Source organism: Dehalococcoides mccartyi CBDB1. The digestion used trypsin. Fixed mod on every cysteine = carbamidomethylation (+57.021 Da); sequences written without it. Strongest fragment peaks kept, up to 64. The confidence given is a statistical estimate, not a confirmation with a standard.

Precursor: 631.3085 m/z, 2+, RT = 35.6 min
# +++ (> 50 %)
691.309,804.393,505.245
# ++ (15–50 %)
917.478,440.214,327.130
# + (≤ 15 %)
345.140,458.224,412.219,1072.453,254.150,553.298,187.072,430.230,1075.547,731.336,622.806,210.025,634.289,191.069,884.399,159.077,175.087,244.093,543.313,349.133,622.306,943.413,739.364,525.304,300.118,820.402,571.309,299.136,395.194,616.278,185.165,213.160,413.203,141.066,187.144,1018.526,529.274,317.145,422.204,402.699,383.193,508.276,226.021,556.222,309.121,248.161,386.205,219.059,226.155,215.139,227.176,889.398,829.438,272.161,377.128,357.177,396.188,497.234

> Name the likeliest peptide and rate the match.
GEGTIIGEPCTK [confident]

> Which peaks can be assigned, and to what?
* 248.161 = y2
* 505.245 = y4
* 634.289 = y5
* 691.309 = y6
* 804.393 = y7
* 402.699 = y7++
* 917.478 = y8
* 1018.526 = y9
* 1075.547 = y10
* 187.072 = b2
* 244.093 = b3
* 345.140 = b4
* 458.224 = b5
* 571.309 = b6
* 616.278 = y5-H2O
* 529.274 = y10-H2O++
* 327.130 = b4-H2O
* 440.214 = b5-H2O
* 553.298 = b6-H2O
* 739.364 = b8-H2O
* 159.077 = a2
* 317.145 = a4
* 430.230 = a5
* 543.313 = a6
* 622.306 = precursor-H2O++
* 187.144 = TI-CO internal
* 215.139 = TI internal
* 227.176 = II internal
* 254.150 = GTI-H2O internal
* 272.161 = GTI internal
* 622.806 = precursor-H2O++ isotope

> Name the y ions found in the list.
y2, y4, y5, y6, y7, y8, y9 and y10.

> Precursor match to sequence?
The theoretical value, m/z 631.3083, yields a relative error of +0.4 ppm.

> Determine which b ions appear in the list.
b2, b3, b4, b5 and b6.

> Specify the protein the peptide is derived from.
Chaperone protein DnaJ (dnaJ, A0A916KN21), residues 191 to 202.